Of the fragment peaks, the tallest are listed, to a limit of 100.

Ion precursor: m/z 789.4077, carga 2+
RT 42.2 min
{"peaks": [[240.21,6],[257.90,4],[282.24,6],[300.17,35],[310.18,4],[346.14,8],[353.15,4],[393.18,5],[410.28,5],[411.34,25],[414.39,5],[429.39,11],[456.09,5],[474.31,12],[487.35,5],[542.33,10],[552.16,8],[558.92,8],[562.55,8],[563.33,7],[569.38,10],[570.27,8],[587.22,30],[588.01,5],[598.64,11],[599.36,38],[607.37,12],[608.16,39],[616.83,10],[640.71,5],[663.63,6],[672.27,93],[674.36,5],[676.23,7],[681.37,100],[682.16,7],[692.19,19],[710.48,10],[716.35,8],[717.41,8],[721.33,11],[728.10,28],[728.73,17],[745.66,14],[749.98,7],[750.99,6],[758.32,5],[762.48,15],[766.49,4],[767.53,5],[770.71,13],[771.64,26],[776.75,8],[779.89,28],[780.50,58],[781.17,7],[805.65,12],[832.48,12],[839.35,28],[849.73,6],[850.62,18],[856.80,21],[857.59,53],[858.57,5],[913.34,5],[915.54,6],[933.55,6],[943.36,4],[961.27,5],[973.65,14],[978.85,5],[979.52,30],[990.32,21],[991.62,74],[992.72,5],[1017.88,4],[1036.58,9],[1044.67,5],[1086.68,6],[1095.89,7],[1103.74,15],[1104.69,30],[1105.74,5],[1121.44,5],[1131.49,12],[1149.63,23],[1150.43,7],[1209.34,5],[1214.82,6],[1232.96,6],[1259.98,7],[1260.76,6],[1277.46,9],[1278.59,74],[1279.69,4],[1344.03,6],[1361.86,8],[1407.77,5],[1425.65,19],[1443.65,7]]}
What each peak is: 300.17 (y2 +FK[Label:13C(6)]), 429.39 (y3 +E), 542.33 (y4 +I), 599.36 (y5 +G), 857.59 (y7 +EE), 991.62 (y8 +K[Label:13C(6)]), 1104.69 (y9 +L), 616.83 (y10 2+ +Q), 1361.86 (y11 +E), 681.37 (y11 2+), 346.14 (b3 +SEE), 474.31 (b4 +Q), 587.22 (b5 +L), 721.33 (b6 +K[Label:13C(6)]), 850.62 (b7 +E), 979.52 (b8 +E), 1036.58 (b9 +G), 1149.63 (b10 +I), 1278.59 (b11 +E), 1425.65 (b12 +F), 282.24 (y2-H2O), 411.34 (y3-H2O), 710.48 (y6-H2O), 973.65 (y8-H2O), 1086.68 (y9-H2O), 1214.82 (y10-H2O), 456.09 (b4-H2O), 569.38 (b5-H2O), 832.48 (b7-H2O), 1131.49 (b10-H2O), 1407.77 (b12-H2O), 780.50 (precursor-H2O 2+), 858.57 (y7 iso1), 992.72 (y8 iso1), 1105.74 (y9 iso1), 1150.43 (b10 iso1), 1279.69 (b11 iso1)
Candidate sequences:
#1 SEEQLK[Label:13C(6)]EEGIEFK[Label:13C(6)]	0.99
Monoisotopic mass: 1576.8023 Da
Mass error: -0.9 ppm
Matched intensity: 54%
Bonds covered: 11 of 12
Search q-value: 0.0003
Source protein: Dihydrolipoyl dehydrogenase, mitochondrial (Dld, O08749)
Location: 405-417
Stretches of unproven order: S1-E2

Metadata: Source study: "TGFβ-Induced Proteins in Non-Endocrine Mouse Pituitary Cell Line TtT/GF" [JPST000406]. The sample was taken from Mus musculus. The sample: strain: TtT/GF; material: cultured cells; silac mix: vehicle (light) and SB431542 TGFβ receptor I inhibitor (heavy); fraction: fraction 2. Proteolysis was carried out with trypsin. Acquisition instrument: LTQ Orbitrap. Fragment masses are of low resolution, good to about 0.5 m/z.